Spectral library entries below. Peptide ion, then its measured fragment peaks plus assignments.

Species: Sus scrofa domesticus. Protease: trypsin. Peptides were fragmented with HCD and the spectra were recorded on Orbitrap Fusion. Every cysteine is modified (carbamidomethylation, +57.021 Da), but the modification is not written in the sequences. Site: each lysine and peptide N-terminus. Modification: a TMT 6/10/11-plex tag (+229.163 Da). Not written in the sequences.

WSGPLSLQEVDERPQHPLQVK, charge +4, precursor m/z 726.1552
110.071,43 "immonium H";
173.128,14;
173.494,23;
183.149,42;
230.170,72 "cleaved tag";
248.180,18;
376.275,78 "y1";
407.273,14 "y5^2";
416.249,19 "b1";
420.234,14;
429.240,16;
475.344,59 "y2";
503.281,17 "b2";
560.302,100 "b3";
586.377,23 "y3-NH3";
603.402,79 "y3";
620.326,14;
648.320,14;
716.486,29 "y4";
730.929,47 "y10^2";
742.444,20 "a5";
770.439,44 "b5";
788.443,26 "y11^2";
813.538,50 "y5";
837.977,23 "y12^2";
838.477,26 "y12^2 M+1";
839.461,40 "b6-H2O";
857.471,57 "b6";
902.498,30 "y13^2";
902.999,42 "y13^2 M+1";
958.016,31 "y14-NH3^2";
962.507,14;
966.527,16 "y14^2";
967.028,26 "y14^2 M+1";
970.553,18 "b7";
976.507,17 "b15^2";
977.007,28 "b15^2 M+1";
1031.038,32;
1045.035,17 "b16^2";
1045.537,29 "b16^2 M+1"
Match confidence: confident

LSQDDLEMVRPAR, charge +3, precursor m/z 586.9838
102.055,7 "immonium E";
110.071,13;
173.490,11;
175.119,44 "y1";
201.123,9;
216.097,9 "internal SQ";
230.170,59 "cleaved tag";
243.134,8 "internal LE";
248.180,27;
315.259,14 "a1";
326.182,21 "y3-NH3";
343.208,47 "y3";
343.254,22 "b1";
365.213,31 "y6^2";
376.275,19;
430.286,17 "b2";
452.282,8;
471.288,13;
477.322,8;
482.283,20 "y4-NH3";
486.276,66 "y8^2";
510.980,15;
520.311,9;
543.789,29 "y9^2";
558.344,13 "b3";
581.351,23 "y5-NH3";
673.370,28 "b4";
708.849,22 "y12^2";
712.391,39 "y6-NH3";
778.916,9;
788.397,100 "b5";
792.904,8;
793.903,8;
798.428,11;
801.408,23;
801.910,25;
841.432,27 "y7-NH3";
901.480,18 "b6";
954.515,8 "y8-NH3";
1030.521,19 "b7"
Match confidence: confident

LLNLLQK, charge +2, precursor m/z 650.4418
110.071,7;
120.081,9;
159.091,5;
173.149,5;
173.496,26;
186.153,4;
188.159,5;
228.134,7 "internal LN";
230.170,100 "cleaved tag";
248.180,8;
315.259,22 "a1";
341.217,7 "internal LNL";
343.254,45 "b1";
376.275,33 "y1";
428.342,5 "a2";
429.301,4;
443.298,4;
456.338,20 "b2";
499.841,7;
504.333,26 "y2";
542.386,5 "a3";
545.312,10;
551.847,5;
570.380,34 "b3";
587.364,9;
617.416,23 "y3";
641.928,10 "precursor-NH3^2";
644.381,7;
655.467,10 "a4";
683.464,24 "b4";
730.501,10 "y4";
796.547,20 "b5";
844.542,19 "y5";
924.604,10 "b6";
957.625,22 "y6";
1070.709,7;
1141.746,14;
1142.746,23;
1144.753,23;
1145.752,24
Match confidence: confident

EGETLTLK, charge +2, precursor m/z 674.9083
110.071,16;
136.075,5;
149.559,6;
175.119,18;
176.159,6;
186.153,7;
188.159,7;
230.170,100 "cleaved tag";
248.180,44;
331.218,12 "a1";
343.254,6;
359.213,15 "b1";
365.238,7;
376.276,36 "y1";
407.301,9;
489.360,13 "y2";
517.281,6 "a3";
545.277,14 "b3";
548.861,7;
590.407,16 "y3";
599.384,5;
613.383,7;
646.325,18 "b4";
652.895,10;
665.902,7 "precursor-H2O^2";
670.371,6;
703.491,6 "y4";
731.415,6 "a5";
759.409,13 "b5";
804.540,11 "y5";
842.446,5 "b6-H2O";
860.458,16 "b6";
935.004,5;
973.539,8 "b7";
990.602,10 "y7";
1119.646,8;
1173.667,5;
1190.681,12;
1191.683,30;
1194.692,27
Match confidence: confident

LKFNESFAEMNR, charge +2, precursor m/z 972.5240
108.112,8;
138.055,10;
149.540,8;
149.549,10;
149.559,22;
149.570,10;
149.580,8;
155.126,7;
158.092,7 "y1-NH3";
173.149,11;
175.118,32 "y1";
188.159,11;
230.170,100 "cleaved tag";
248.180,13;
272.135,11 "y2-NH3";
315.259,15 "a1";
331.208,7;
343.254,24 "b1";
376.275,10;
420.202,19 "y3";
545.834,11;
586.340,9;
589.352,12 "b6^2";
662.885,10 "b7^2";
698.403,12 "b8^2";
698.904,19 "b8^2 M+1";
700.509,13 "b2";
749.430,9;
762.926,14 "b9^2";
763.425,34;
854.379,14 "y7";
885.960,12;
895.961,8;
920.523,7;
943.506,8;
955.499,8;
964.014,20 "precursor-NH3^2";
964.511,39 "precursor-NH3^2 M+1";
1090.662,7 "b5";
1091.663,8 "b5 M+1"
Match confidence: confident